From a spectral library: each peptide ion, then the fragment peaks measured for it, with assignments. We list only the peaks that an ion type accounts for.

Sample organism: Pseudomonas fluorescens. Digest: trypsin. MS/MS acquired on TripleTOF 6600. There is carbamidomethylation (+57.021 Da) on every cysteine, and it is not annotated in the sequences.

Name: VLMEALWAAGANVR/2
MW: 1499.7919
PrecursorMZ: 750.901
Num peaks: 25
86.096 7 imm L/I
185.164 3 a2
213.161 4 b2
332.129 3 internal MEA
388.230 2 y3
445.212 3 internal LMEA
459.264 3 y4
516.290 24 y5
544.279 8 b5
570.304 1 y6-NH3
587.324 24 y6
657.364 11 b6
658.363 56 y7
815.444 2 a7
843.443 5 b7
844.443 100 y8
914.482 11 b8
957.525 33 y9
985.520 11 b9
1028.557 16 y10
1113.573 2 b11
1157.608 15 y11
1227.617 1 b12
1288.649 13 y12
1500.796 50 prec
Reliability: very high

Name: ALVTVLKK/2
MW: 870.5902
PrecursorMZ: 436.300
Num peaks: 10
86.098 15 imm L/I
129.104 6 y1-H2O
157.135 23 a2
185.130 15 b2
344.243 4 y6++
388.293 3 y3
487.361 7 y4
588.409 79 y5
687.475 100 y6
800.560 2 y7
Reliability: very high

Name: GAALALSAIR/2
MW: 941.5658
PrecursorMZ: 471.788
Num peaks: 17
86.097 9 imm L/I
173.130 8 internal LS-CO
175.122 2 y1
200.107 5 b3
201.126 2 internal LS
313.190 4 b4
384.228 6 b5
446.273 19 y4
463.276 2 prec-NH3++
497.315 5 b6
559.358 51 y5
584.340 4 b7
630.385 100 y6
655.380 3 b8
743.480 13 y7
768.465 3 b9
814.518 7 y8
Reliability: very high

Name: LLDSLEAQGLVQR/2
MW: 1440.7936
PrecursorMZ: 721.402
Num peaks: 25
86.098 6 imm L/I
101.071 1 imm Q
199.179 2 a2
227.179 1 b2
402.252 3 y3
411.223 1 b4-H2O
429.230 2 b4
445.191 2 internal DSLE
524.301 1 b5-H2O
572.347 11 y5
671.354 2 b6
700.408 16 y6
742.398 3 b7
771.446 29 y7
870.457 3 b8
882.475 1 y8-H2O
900.489 37 y8
1013.576 6 y9
1040.569 4 b10
1082.594 2 y10-H2O
1100.609 10 y10
1198.595 3 y11-NH3
1215.635 22 y11
1267.682 1 b12
1441.800 100 prec
Reliability: very high